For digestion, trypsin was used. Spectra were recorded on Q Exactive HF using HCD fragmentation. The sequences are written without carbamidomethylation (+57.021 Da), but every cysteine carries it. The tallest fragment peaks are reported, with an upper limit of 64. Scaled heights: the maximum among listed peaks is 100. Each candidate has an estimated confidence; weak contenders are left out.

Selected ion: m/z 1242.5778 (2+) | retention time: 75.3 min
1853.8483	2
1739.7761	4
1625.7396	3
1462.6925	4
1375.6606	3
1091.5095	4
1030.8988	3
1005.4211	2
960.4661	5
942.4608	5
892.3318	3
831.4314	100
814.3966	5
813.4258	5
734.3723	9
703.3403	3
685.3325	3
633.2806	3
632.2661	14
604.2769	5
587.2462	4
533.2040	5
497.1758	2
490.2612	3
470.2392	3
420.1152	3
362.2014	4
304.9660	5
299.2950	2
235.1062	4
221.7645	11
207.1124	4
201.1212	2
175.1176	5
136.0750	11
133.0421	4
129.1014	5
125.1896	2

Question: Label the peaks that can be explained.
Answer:
362.2014  y3 +SQK
490.2612  y4 +Q
734.3723  y6 +PF
831.4314  y7 +P
960.4661  y8 +E
1091.5095  y9 +M
1375.6606  y12 +GNL
1462.6925  y13 +S
1625.7396  y14 +Y
1739.7761  y15 +N
533.2040  b5
632.2661  b6 +V
129.1014  y1-18
813.4258  y7-18
814.3966  y7-17
942.4608  y8-18
1005.4211  b9-17
420.1152  internal-GCSD
470.2392  internal-PPFQ
133.0421  imm. C(cam)
136.0750  imm. Y

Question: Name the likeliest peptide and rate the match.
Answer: LGCSDVINYSGNLMEPPFQSQK
P(correct): 99%

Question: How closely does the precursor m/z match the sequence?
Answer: The calculated value is m/z 1242.5803, and the resulting error is -2.0 ppm.